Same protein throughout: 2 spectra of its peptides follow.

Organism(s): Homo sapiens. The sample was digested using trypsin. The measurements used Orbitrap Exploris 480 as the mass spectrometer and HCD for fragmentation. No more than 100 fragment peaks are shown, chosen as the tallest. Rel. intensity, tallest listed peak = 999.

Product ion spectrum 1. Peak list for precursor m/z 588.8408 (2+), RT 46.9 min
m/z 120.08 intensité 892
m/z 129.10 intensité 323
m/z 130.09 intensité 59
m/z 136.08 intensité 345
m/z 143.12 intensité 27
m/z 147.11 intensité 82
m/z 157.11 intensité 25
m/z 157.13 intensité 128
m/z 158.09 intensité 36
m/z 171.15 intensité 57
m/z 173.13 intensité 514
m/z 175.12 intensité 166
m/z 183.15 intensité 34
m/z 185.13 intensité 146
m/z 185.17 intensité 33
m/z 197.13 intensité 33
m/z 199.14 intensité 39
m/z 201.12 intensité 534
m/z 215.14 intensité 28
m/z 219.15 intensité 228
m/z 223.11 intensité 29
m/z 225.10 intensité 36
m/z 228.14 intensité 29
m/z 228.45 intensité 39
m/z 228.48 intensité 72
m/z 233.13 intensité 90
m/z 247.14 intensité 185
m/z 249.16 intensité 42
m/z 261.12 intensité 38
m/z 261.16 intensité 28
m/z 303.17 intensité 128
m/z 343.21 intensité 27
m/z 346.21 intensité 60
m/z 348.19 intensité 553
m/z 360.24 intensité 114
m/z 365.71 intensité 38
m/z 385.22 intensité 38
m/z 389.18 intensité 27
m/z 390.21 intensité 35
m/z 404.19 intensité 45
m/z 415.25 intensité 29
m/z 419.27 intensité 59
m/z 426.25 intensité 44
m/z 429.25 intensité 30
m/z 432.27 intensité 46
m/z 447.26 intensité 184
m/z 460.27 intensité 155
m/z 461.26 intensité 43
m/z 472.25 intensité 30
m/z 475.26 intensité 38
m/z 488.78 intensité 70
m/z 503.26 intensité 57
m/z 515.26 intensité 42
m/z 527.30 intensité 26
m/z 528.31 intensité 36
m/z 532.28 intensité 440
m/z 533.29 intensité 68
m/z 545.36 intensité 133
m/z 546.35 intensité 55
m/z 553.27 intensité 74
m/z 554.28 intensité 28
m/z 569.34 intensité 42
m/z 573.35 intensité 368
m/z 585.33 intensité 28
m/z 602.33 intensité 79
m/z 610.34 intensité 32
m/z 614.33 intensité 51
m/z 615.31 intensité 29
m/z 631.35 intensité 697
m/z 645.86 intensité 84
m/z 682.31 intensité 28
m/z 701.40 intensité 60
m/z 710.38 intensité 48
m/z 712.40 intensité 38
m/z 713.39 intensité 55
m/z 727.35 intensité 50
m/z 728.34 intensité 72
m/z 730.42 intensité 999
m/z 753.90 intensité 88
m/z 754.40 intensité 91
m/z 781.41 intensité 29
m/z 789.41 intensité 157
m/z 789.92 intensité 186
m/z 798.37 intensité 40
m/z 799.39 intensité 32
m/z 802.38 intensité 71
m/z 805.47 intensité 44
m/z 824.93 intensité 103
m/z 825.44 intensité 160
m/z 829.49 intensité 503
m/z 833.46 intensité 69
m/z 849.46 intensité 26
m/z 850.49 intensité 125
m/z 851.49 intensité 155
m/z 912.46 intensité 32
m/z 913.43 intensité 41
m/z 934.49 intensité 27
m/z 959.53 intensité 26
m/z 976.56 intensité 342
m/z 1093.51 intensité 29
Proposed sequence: SLFVVVGDRGK (high, 99%)
Peak identities: 147.11 y1 +K, 360.24 y3 +RG, 475.26 y4 +D, 532.28 y5 +G, 631.35 y6 +V, 730.42 y7 +V, 365.71 y7++, 829.49 y8 +V, 415.25 y8++, 976.56 y9 +F, 488.78 y9++, 201.12 b2 +SL, 348.19 b3 +F, 447.26 b4 +V, 129.10 y1-H2O, 130.09 y1-NH3, 343.21 y3-NH3, 614.33 y6-NH3, 712.40 y7-H2O, 713.39 y7-NH3, 959.53 y9-NH3, 429.25 b4-H2O, 528.31 b5-H2O, 173.13 a2, 419.27 a4, 171.15 internal-VV-CO, 199.14 internal-VV, 219.15 internal-FV-CO, 247.14 internal-FV, 261.16 internal-LF, 346.21 internal-FVV, 120.08 immonium F

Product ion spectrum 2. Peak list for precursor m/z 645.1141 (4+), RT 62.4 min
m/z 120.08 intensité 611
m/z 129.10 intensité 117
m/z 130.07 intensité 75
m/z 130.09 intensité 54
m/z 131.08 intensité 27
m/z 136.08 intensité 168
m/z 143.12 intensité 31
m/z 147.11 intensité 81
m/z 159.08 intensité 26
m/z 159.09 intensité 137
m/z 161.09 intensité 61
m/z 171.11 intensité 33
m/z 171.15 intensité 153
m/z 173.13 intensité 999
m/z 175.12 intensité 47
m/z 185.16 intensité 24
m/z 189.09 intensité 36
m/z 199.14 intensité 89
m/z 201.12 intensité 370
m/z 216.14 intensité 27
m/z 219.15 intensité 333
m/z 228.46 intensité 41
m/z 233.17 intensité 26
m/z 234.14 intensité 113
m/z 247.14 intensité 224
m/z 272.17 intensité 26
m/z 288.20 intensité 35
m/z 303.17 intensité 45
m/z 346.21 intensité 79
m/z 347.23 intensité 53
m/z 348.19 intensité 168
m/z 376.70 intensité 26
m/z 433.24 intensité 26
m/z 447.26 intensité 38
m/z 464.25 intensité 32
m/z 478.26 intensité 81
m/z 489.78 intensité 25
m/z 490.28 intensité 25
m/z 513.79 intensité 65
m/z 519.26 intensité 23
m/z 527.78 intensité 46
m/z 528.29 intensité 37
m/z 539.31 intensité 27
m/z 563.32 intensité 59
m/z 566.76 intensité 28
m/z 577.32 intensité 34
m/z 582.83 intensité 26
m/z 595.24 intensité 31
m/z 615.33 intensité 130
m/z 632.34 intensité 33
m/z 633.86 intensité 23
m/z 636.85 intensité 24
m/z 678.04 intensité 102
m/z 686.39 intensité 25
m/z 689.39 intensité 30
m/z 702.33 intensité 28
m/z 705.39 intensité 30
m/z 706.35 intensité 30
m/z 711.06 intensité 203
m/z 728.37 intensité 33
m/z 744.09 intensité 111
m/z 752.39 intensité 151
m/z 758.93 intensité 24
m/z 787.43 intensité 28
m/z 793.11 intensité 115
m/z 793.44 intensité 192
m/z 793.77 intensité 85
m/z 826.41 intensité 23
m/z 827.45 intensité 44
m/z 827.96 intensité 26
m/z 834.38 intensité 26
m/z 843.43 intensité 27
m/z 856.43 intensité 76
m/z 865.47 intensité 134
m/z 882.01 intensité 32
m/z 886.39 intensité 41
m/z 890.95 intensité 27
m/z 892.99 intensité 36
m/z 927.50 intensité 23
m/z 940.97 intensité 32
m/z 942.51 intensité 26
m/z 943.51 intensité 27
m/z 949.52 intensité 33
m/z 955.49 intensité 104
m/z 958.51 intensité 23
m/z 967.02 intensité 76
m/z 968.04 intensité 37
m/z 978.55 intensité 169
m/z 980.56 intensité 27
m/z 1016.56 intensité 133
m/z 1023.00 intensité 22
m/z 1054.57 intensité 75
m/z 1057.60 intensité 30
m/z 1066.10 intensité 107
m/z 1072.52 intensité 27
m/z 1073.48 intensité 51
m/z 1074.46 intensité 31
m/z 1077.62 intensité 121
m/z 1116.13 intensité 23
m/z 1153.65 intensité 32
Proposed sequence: SLFVVVGDRGKDQVVILHHMLSK (high, 99%)
Peak identities: 147.11 y1 +K, 234.14 y2 +S, 347.23 y3 +L, 615.33 y5 +HM, 752.39 y6 +H, 376.70 y6++, 865.47 y7 +L, 433.24 y7++, 978.55 y8 +I, 489.78 y8++, 1077.62 y9 +V, 539.31 y9++, 967.02 y17++, 1016.56 y18++ +V, 678.04 y18+++, 1066.10 y19++ +V, 711.06 y19+++, 744.09 y20+++ +V, 793.11 y21+++ +F, 201.12 b2 +SL, 348.19 b3 +F, 447.26 b4 +V, 129.10 y1-H2O, 130.09 y1-NH3, 216.14 y2-H2O, 958.51 y17-NH3++, 173.13 a2, 171.15 internal-VV-CO, 199.14 internal-VV, 219.15 internal-FV-CO, 247.14 internal-FV, 346.21 internal-FVV, 120.08 immonium F, 490.28 y8++ isotope, 793.44 y21+++ isotope

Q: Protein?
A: RNA cytidine acetyltransferase (NAT10, Q9H0A0).

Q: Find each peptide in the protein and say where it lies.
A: SLFVVVGDRGK (24-34), SLFVVVGDRGKDQVVILHHMLSK (24-46).

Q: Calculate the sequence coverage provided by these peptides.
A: 23 of 1025 amino acid residues (2%).